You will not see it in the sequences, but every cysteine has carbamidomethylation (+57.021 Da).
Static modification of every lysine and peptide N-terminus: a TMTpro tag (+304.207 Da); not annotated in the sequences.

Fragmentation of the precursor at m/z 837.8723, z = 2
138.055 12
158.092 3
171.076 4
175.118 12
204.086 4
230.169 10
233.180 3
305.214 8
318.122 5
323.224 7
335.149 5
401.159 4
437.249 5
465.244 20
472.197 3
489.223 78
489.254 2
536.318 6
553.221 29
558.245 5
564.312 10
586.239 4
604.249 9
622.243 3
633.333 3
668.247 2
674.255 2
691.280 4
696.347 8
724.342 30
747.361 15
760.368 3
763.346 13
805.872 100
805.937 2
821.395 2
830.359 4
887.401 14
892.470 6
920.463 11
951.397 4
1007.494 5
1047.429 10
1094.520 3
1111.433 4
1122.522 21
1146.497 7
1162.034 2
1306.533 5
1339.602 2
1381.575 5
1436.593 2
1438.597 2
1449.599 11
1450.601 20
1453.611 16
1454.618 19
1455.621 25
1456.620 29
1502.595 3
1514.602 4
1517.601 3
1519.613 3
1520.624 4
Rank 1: CVCPVSN(+0.98)AM(+15.99)CR - 99%
Formula: C59[13C]7H112N18[15N]2O22S4; Mass error: -1.1 ppm; Share of listed intensity explained: 62%; Order not fixed by the main ion series: A8-M9
Labelled peaks: 158.092 -> y1-NH3+ | 175.118 -> y1+ | 305.214 -> intact tag | 318.122 -> y2-NH3+ | 335.149 -> y2+ | 437.249 -> a1+ | 465.244 -> b1+ | 489.223 -> y4-CH4SO+ | 536.318 -> a2+ | 553.221 -> y4+ | 564.312 -> b2+ | 604.249 -> y5-CH4SO+ | 668.247 -> y5+ | 691.280 -> y6-CH4SO+ | 696.347 -> a3+ | 724.342 -> b3+ | 805.872 -> p-CH4SO++ | 821.395 -> b4+ | 887.401 -> y8-CH4SO+ | 892.470 -> a5+ | 920.463 -> b5+ | 951.397 -> y8+ | 1007.494 -> b6+ | 1047.429 -> y9-CH4SO+ | 1094.520 -> a7+ | 1111.433 -> y9+ | 1122.522 -> b7+ | 1146.497 -> y10-CH4SO+

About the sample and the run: Sample source (organism): Homo sapiens. Enzymatic digestion was performed using trypsin. Instrument used: Orbitrap Exploris 480. Fragmentation used: HCD.